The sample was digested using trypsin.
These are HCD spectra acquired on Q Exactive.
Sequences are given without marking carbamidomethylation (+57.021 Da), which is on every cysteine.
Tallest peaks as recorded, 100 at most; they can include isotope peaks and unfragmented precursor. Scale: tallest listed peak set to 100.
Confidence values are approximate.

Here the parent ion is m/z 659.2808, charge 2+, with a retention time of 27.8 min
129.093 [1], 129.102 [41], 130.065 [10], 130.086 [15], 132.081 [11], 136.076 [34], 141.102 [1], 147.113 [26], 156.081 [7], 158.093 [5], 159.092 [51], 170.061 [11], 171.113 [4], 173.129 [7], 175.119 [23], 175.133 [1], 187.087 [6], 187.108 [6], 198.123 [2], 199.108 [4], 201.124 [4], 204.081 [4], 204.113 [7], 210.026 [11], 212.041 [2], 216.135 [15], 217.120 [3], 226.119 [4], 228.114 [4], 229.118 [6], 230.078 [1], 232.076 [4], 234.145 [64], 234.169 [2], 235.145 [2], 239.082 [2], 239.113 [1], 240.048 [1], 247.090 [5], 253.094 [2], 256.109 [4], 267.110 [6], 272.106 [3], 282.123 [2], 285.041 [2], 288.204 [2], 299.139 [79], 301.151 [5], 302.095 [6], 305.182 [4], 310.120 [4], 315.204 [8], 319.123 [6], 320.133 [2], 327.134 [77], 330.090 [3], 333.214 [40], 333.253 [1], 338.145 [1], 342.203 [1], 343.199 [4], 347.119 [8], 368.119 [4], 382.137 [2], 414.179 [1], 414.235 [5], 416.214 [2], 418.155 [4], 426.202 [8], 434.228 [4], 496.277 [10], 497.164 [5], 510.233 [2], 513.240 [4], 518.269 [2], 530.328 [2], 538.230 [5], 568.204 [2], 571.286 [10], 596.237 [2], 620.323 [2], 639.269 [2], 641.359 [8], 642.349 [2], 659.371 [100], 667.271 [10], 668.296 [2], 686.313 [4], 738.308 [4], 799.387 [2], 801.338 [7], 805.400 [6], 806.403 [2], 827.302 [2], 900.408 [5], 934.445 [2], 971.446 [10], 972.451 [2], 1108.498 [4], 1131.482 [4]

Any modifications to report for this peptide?
Yes (deamidation on N5).

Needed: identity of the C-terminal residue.
The residue is lysine (K).

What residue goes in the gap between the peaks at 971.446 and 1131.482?
The residue matching the gap of 160.036 is cysteine (C) with carbamidomethylation, residue mass 160.031.

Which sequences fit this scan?
WCAVN[+0.9840]DHEASK
Assignment confidence: 99%

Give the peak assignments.
m/z 129.10: y1-H2O
m/z 130.09: y1-NH3
m/z 147.11: y1
m/z 159.09: imm(W)
m/z 216.14: y2-H2O
m/z 217.12: y2-NH3
m/z 234.15: y2
m/z 305.18: y3
m/z 319.12: a2
m/z 338.15: HEA internal
m/z 347.12: b2
m/z 368.12: N[+0.9840]DH internal
m/z 382.14: DHE internal
m/z 416.21: y4-H2O
m/z 418.16: b3
m/z 434.23: y4
m/z 497.16: N[+0.9840]DHE internal
m/z 571.29: y5
m/z 668.30: y6-H2O
m/z 686.31: y6
m/z 801.34: y7
m/z 900.41: y8
m/z 971.45: y9
m/z 972.45: y9 13C
m/z 1131.48: y10

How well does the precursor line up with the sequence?
By calculation the m/z is 659.2801, which means an error of +1.1 ppm.